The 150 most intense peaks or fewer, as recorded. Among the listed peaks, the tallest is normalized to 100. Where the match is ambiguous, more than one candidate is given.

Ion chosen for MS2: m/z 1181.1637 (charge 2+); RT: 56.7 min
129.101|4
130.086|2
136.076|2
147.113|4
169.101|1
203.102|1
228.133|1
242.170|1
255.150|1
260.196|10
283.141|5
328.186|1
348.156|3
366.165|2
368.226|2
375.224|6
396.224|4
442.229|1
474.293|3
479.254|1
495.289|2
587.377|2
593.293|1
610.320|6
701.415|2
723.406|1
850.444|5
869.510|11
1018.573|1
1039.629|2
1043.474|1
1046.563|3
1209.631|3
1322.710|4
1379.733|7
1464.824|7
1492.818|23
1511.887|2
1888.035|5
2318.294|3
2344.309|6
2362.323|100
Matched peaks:
m/z 129.101: y1-H2O
m/z 130.086: y1-NH3
m/z 136.076: Imm-Y
m/z 147.113: y1
m/z 203.102: b2
m/z 228.133: int. NL
m/z 260.196: y2
m/z 283.141: int. PAN
m/z 328.186: int. LVD
m/z 348.156: b3-H2O
m/z 366.165: b3
m/z 375.224: y3
m/z 396.224: int. LPAN
m/z 442.229: int. NLVD
m/z 474.293: y4
m/z 479.254: b4
m/z 495.289: int. PANLV
m/z 587.377: y5
m/z 610.320: int. PANLVD
m/z 701.415: y6
m/z 850.444: b7
m/z 869.510: y8
m/z 1018.573: a9
m/z 1046.563: b9
m/z 1209.631: b10
m/z 1322.710: b11
m/z 1379.733: b12
m/z 1464.824: a13
m/z 1492.818: b13
m/z 1511.887: y14
m/z 1888.035: b17
Suggested sequence: TTYISQRPVYLGLPANLVDLK
P(correct): 99%
Modified residues: none
Molecular formula: C109H177N27O31
Theoretical neutral mass: 2360.3104 Da
Precursor neutral mass: 2360.313 Da
Residues the ladder does not order: S5-R7, P8-V9, P14-A15

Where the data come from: The digesting enzyme was trypsin.